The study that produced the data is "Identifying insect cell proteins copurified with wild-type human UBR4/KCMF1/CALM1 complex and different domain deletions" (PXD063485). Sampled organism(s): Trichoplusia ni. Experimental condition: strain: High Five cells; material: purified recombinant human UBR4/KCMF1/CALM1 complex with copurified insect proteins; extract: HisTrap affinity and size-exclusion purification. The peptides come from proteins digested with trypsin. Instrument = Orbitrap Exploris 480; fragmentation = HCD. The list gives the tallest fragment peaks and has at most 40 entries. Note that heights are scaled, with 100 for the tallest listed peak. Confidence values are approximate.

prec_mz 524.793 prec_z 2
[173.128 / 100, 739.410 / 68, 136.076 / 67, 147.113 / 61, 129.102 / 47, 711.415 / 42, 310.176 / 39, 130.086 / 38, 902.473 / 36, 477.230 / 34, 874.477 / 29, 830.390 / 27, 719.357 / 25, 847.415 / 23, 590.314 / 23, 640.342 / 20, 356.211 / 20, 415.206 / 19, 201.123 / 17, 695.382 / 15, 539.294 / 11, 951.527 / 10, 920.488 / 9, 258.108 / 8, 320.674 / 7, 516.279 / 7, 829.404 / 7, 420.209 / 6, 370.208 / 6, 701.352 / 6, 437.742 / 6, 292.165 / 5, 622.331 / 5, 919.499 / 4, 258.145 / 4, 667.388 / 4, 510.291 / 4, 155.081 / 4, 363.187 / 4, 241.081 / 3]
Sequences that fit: {"PGLRDTVYK": "confident, 99%"}
Elemental formula: C47H77N13O14
Calculated mass: 1047.5713 Da
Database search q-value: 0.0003
Neutral mass: 1047.571 Da
Fragment ions: 147.113 (y1); 310.176 (y2); 510.291 (y4); 951.527 (y8); 155.081 (b2); 539.294 (b5); 640.342 (b6); 320.674 (b6++); 739.410 (b7); 370.208 (b7++); 902.473 (b8); 129.102 (y1-H2O); 130.086 (y1-NH3); 292.165 (y2-H2O); 622.331 (b6-H2O); 711.415 (a7); 874.477 (a8); 516.279 (precursor-NH3++); 173.128 (int TV-CO); 201.123 (int TV); 136.076 (imm. Y)